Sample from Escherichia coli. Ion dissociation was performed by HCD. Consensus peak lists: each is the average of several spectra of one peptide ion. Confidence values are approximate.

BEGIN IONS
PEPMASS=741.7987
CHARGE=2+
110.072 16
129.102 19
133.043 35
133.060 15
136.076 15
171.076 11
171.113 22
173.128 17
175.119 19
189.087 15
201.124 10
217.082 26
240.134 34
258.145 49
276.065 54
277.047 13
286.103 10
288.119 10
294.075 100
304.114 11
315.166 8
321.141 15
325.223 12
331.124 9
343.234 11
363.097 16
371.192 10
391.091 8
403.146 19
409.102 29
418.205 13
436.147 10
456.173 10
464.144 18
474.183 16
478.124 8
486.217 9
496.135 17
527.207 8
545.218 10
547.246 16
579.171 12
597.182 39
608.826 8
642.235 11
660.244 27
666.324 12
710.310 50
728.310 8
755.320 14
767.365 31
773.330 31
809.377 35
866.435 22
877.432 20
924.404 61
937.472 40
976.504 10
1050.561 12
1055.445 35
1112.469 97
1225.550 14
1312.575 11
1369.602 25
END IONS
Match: TDADAADLITSDC(cam)D (99%)
Matched intensity: 40%; From protein: Isocitrate lyase (aceA, P0A9G6); Stretches of unproven order: T1-D2, C13-D14
What each peak is:
y_2	294.08
y_3	409.10
y_4	496.14
y_5	597.18
b_2	217.08
b_3	288.12
b_4	403.15
b_5	474.18
b_6	545.22
b_7	660.24
b_8	773.33
y_2-H2O	276.07
y_3-H2O	391.09
y_4-H2O	478.12
y_5-H2O	579.17
b_5-H2O	456.17
b_6-H2O	527.21
b_7-H2O	642.24
b_8-H2O	755.32
a_2	189.09
int TSD-H2O	286.10
int TSD	304.11
int SDC(cam)	363.10
int AADL	371.19
int TSDC(cam)	464.14
immonium C(cam)	133.04